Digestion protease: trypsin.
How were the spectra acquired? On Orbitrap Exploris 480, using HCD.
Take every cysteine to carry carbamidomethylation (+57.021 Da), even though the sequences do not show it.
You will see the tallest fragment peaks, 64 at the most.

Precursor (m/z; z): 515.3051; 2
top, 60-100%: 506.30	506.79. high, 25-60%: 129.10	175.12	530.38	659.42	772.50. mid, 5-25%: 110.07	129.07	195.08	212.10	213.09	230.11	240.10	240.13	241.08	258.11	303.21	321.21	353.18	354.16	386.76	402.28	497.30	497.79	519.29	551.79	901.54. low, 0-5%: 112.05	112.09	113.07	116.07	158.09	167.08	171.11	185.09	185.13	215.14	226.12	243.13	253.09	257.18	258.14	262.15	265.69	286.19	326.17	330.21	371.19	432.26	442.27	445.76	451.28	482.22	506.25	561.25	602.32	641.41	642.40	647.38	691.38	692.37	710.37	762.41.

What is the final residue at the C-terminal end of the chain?
Arginine [R].

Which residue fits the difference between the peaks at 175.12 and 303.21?
The spacing of 128.09 matches lysine (K), whose residue mass is 128.09.

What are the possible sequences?
QELEKVKR
Chance of being right: 99%

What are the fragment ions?
Imm-R-NH3: 112.09
y(1)-NH3: 158.09
y(1): 175.12
EL-CO internal: 215.14
a(2): 230.11
b(2)-H2O: 240.10
EK-H2O internal: 240.13
b(2)-NH3: 241.08
EL internal: 243.13
y(4)-NH3++: 257.18
b(2): 258.11
EK internal: 258.14
y(4)++: 265.69
y(2)-NH3: 286.19
y(2): 303.21
y(5)-H2O++: 321.21
y(5)++: 330.21
b(3)-H2O: 353.18
b(3)-NH3: 354.16
b(3): 371.19
y(6)++: 386.76
y(3): 402.28
y(7)-H2O++: 442.27
y(7)++: 451.28
b(4)-H2O: 482.22
prec-H2O++: 506.30
prec-NH3++: 506.79
y(4): 530.38
y(5)-H2O: 641.41
y(5)-NH3: 642.40
y(5): 659.42
b(6)-NH3: 710.37
y(6): 772.50
y(7): 901.54